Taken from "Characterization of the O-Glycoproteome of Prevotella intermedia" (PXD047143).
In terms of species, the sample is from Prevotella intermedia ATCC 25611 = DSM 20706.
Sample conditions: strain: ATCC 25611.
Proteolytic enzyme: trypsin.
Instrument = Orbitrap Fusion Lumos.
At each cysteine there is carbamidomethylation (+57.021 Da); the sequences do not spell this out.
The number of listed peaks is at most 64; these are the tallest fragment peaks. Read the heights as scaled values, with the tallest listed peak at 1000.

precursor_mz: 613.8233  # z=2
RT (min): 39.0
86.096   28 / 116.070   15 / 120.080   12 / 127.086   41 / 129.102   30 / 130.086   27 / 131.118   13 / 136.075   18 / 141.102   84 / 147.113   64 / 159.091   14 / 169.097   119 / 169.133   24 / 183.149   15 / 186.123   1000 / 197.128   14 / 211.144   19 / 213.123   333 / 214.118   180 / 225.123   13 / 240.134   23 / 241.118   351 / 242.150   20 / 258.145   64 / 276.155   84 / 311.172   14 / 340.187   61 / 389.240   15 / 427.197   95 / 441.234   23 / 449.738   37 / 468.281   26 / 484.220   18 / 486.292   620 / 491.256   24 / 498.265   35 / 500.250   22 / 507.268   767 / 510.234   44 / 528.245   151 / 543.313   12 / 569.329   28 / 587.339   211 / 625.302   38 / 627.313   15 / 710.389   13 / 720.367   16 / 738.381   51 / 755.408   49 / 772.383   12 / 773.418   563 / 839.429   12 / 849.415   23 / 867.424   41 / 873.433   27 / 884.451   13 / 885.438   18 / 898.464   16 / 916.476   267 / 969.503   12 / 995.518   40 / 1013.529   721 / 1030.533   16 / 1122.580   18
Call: NVPE[Methyl]WTPIEK - 90%
Mods: methylation on E4 | Elemental formula: C57H87N13O17 | Calculated mass: 1225.6343 Da | Mass error: -1.8 ppm | Share of listed intensity explained: 89% | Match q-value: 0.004 | Neutral mass: 1225.632 Da
Matched peaks:
86.096  immonium L/I
129.102  y1-H2O
130.086  y1-NH3
147.113  y1
159.091  immonium W
169.133  int. VP-CO
183.149  int. PI-CO
186.123  a2
197.128  int. VP
211.144  int. PI
213.123  int. PE[Methyl]-CO
214.118  b2
241.118  int. PE[Methyl]
258.145  y2-H2O
276.155  y2
311.172  b3
340.187  int. VPE[Methyl]
389.240  y3
427.197  int. PE[Methyl]W
441.234  int. TPIE
449.738  y7-H2O²⁺
468.281  y4-H2O
486.292  y4
498.265  y8-H2O²⁺
507.268  y8²⁺
528.245  int. PE[Methyl]WT
569.329  y5-H2O
587.339  y5
738.381  int. PE[Methyl]WTPI
755.408  y6-H2O
773.418  y6
898.464  y7-H2O
916.476  y7
995.518  y8-H2O
1013.529  y8